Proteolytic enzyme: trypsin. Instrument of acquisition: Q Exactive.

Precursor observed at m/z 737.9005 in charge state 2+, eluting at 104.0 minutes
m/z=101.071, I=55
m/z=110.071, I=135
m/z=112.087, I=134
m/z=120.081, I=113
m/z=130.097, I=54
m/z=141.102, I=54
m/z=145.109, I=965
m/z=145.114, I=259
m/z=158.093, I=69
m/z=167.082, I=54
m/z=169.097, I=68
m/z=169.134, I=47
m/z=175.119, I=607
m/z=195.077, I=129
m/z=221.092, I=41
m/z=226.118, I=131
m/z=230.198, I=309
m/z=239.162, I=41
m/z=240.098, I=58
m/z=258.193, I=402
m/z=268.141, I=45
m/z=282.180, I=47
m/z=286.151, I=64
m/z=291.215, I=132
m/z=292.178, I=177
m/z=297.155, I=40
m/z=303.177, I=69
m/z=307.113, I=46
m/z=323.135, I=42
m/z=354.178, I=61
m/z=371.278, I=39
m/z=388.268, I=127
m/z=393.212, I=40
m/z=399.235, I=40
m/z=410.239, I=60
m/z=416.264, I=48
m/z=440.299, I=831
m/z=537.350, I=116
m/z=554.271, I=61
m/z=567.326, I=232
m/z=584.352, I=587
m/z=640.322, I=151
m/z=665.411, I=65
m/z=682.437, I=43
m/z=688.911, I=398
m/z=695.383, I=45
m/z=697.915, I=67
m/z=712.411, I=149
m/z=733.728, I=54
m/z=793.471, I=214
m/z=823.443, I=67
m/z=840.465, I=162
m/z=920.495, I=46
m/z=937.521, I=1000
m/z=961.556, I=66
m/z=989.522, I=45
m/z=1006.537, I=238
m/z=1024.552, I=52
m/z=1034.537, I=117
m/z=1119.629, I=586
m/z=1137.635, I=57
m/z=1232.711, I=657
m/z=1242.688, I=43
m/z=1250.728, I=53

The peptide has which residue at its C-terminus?
The residue is arginine (R).

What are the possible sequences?
(+144.10)-LLS(+79.97)PQQPALQR (0.99)

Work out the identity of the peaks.
175.119 -> y1 +R, 303.177 -> y2 +Q, 416.264 -> y3 +L, 584.352 -> y5 +PA, 712.411 -> y6 +Q, 840.465 -> y7 +Q, 937.521 -> y8 +P, 258.193 -> b1 +(+144.10)-L, 371.278 -> b2 +L, 158.093 -> y1-NH3, 286.151 -> y2-NH3, 399.235 -> y3-NH3, 567.326 -> y5-NH3, 695.383 -> y6-NH3, 823.443 -> y7-NH3, 920.495 -> y8-NH3, 1006.537 -> y9-H3PO4, 1119.629 -> y10-H3PO4, 440.299 -> b3-H3PO4, 537.350 -> b4-H3PO4, 665.411 -> b5-H3PO4, 793.471 -> b6-H3PO4, 961.556 -> b8-H3PO4, 230.198 -> a1, 688.911 -> parent-H3PO4++, 141.102 -> internal PA-CO, 169.097 -> internal PA, 226.118 -> internal PQ, 282.180 -> internal PAL, 297.155 -> internal QPA, 354.178 -> internal PQQ, 410.239 -> internal QPAL, 101.071 -> immonium Q, 112.087 -> immonium R-NH3, 145.109 -> intact tag

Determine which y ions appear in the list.
y1, y2, y3, y5, y6, y7 and y8.

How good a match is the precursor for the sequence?
+2.6 ppm, based on a calculated m/z of 737.8986.

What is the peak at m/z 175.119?
The ion at m/z 175.119 is y1, corresponding to the last residue (R), charge 1+.

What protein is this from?
Myocyte-specific enhancer factor 2D (Mef2d, Q63943), residues 178 to 188.